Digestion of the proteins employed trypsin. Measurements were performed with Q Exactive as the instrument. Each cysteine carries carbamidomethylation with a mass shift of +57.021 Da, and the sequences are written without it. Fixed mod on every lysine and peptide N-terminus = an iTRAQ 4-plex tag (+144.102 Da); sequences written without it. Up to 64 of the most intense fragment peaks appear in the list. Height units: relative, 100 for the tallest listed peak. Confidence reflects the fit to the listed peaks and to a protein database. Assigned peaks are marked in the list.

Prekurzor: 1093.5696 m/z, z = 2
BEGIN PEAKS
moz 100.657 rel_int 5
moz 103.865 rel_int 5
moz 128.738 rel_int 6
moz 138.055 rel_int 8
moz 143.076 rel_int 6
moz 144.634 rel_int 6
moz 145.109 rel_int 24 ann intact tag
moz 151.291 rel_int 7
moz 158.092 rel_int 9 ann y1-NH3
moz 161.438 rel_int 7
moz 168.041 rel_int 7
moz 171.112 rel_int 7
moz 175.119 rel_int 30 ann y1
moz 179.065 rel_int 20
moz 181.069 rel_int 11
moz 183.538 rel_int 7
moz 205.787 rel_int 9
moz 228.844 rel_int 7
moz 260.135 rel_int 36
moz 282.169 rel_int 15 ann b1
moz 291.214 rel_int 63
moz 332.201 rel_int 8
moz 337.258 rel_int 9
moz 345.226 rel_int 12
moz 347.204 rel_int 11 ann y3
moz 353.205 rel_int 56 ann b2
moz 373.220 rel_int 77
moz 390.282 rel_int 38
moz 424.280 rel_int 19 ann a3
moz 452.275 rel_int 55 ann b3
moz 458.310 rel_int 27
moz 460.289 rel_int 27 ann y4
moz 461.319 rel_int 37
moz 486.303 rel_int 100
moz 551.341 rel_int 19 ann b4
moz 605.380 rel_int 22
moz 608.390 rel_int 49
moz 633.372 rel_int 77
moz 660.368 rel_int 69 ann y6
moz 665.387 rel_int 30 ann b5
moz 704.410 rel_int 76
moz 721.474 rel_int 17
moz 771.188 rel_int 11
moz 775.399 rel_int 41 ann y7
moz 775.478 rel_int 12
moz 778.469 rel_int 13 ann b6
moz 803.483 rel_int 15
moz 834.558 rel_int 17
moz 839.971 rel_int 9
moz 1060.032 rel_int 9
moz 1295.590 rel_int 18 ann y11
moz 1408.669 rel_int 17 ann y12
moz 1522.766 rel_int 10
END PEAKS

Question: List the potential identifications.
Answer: HAVVNLINYQDDAELATR
Confidence: firm, 99%

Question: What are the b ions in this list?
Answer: b1, b2, b3, b4, b5 and b6.

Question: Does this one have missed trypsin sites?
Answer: It has none.